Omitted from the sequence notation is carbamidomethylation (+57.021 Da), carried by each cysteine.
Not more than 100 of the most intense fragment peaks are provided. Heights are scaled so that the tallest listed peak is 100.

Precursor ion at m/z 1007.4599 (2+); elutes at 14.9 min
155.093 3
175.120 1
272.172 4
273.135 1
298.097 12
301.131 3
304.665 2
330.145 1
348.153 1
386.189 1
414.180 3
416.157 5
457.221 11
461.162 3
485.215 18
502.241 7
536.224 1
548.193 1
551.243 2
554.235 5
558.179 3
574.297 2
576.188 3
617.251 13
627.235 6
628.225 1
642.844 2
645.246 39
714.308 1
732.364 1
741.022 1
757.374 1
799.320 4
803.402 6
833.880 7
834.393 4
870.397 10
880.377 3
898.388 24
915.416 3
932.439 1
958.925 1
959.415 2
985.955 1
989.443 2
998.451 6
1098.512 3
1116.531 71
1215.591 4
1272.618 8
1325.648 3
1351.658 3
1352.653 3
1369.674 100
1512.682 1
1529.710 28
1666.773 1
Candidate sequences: {"PSYHCPGVPSEASAGSGTPR": "99%"}
PTMs: only the fixed ones
Formula: C84H128N26O30S
Backbone bonds with an ion: 14 of 19
Species: Homo sapiens
Neutral mass: 2012.905 Da
Fragment annotation: 1369.674 -> y15 | 1116.531 -> y12 | 645.246 -> b5 | 1529.710 -> y16 | 898.388 -> b8 | 485.215 -> b4 | 617.251 -> a5 | 298.097 -> int(HC) | 457.221 -> a4 | 870.397 -> a8 | 1272.618 -> y14 | 833.880 -> y17^2 | 627.235 -> b5-H2O | 803.402 -> y9 | 998.451 -> precursor-H2O^2 | 799.320 -> b7 | 272.172 -> y2 | 1215.591 -> y13 | 461.162 -> int(YHC) | 301.131 -> int(YH) | 1352.653 -> y15-NH3 | 880.377 -> b8-H2O | 414.180 -> int(CPGV) | 1098.512 -> y12-H2O | 1351.658 -> y15-H2O | 915.416 -> y18^2 | 574.297 -> y6 | 273.135 -> int(YH-CO) | 932.439 -> y10 | 958.925 -> y19^2 | 1666.773 -> y17 | 1512.682 -> y16-NH3 | 175.120 -> y1 | 330.145 -> b3-H2O | 548.193 -> int(SYHC) | 348.153 -> b3 | 732.364 -> y8

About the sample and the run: In terms of species, the sample is from Homo sapiens. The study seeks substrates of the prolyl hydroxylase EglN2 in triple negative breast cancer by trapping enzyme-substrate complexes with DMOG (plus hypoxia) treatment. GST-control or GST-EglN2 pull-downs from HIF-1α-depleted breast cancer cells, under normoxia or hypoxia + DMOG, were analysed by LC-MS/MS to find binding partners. GST pull-down from cell lysates; proteins reduced, alkylated and trypsin-digested overnight; peptides desalted and analysed by nanoLC-MS/MS on Easy nLC 1000 coupled to Q Exactive HF. Enzymatic digestion was performed using trypsin. Fragmentation | HCD.